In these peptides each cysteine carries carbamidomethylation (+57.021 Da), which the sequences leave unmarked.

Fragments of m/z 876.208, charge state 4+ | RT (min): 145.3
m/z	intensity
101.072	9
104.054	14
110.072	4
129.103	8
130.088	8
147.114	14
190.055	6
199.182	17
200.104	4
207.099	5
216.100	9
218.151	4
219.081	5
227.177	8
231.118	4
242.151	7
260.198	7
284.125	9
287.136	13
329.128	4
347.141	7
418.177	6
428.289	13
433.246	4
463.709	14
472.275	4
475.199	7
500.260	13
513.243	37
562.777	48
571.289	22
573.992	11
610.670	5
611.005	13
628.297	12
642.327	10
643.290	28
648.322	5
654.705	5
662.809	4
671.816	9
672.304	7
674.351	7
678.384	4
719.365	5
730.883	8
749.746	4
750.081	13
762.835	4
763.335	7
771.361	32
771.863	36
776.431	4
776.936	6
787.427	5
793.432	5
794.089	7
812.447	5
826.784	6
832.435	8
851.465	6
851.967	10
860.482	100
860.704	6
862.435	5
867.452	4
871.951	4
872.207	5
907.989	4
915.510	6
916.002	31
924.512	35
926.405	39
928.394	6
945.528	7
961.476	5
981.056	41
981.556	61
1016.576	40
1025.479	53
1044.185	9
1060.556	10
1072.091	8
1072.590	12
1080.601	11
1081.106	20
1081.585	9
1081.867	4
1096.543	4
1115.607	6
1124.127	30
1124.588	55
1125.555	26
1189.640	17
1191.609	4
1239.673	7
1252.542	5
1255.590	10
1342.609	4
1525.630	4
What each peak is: 147.114: y1 +K | 260.198: y2 +L | 472.275: y14^3 | 776.431: y15^2 +H | 860.482: y17^2 +PA | 573.992: y17^3 | 924.512: y18^2 +Q | 981.056: y19^2 +I | 1016.576: y20^2 +A | 1080.601: y21^2 +Q | 1124.127: y22^2 +S | 749.746: y22^3 | 1189.640: y23^2 +M | 793.432: y23^3 | 190.055: b1 +[+42.0106]-M[+15.9949] | 475.199: b3 +ER | 643.290: b5 +PA | 926.405: b8 +PGE | 463.709: b8^2 | 1025.479: b9 +V | 513.243: b9^2 | 562.777: b10^2 +V | 1255.590: b11 +M | 628.297: b11^2 | 1342.609: b12 +S | 671.816: b12^2 | 771.361: b14^2 +QA | 129.103: y1-H2O | 130.088: y1-NH3 | 851.967: y17-NH3^2 | 915.510: y18-H2O^2 | 916.002: y18-NH3^2 | 1072.091: y21-NH3^2 | 1115.607: y22-NH3^2 | 961.476: b9-CH4SO | 662.809: b12-H2O^2 | 871.951: parent-NH3^4 | 199.182: int. LL-CO | 200.104: int. QA | 216.100: int. SQ | 219.081: int. MS | 227.177: int. LL | 231.118: int. VM | 242.151: int. IQ | 284.125: int. PGE | 287.136: int. SQA | 329.128: int. MSQ-H2O | 347.141: int. MSQ | 418.177: int. MSQA | 101.072: imm(Q) | 104.054: imm(M) | 110.072: imm(H) | 771.863: b14^2 M+1 | 776.936: y15^2 M+1 | 872.207: parent-NH3^4 M+1 | 981.556: y19^2 M+1 | 1072.590: y21-NH3^2 M+1 | 1081.106: y21^2 M+1
Possible sequences:
1) [+42.0106]-M[+15.9949]ERPAPGEVVMSQAIQPAHATARGELSAGQLLK (confidence 99%)
Chemical formula: C149H249N45O48S2
Calculated monoisotopic mass: 3500.7868 Da
Share of listed intensity explained: 73%
Taxon: Homo sapiens

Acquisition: Biological source: Homo sapiens. Sample conditions: method: Q Exactive, LC-MS/MS. The protease here was trypsin. Precursors were fragmented using HCD.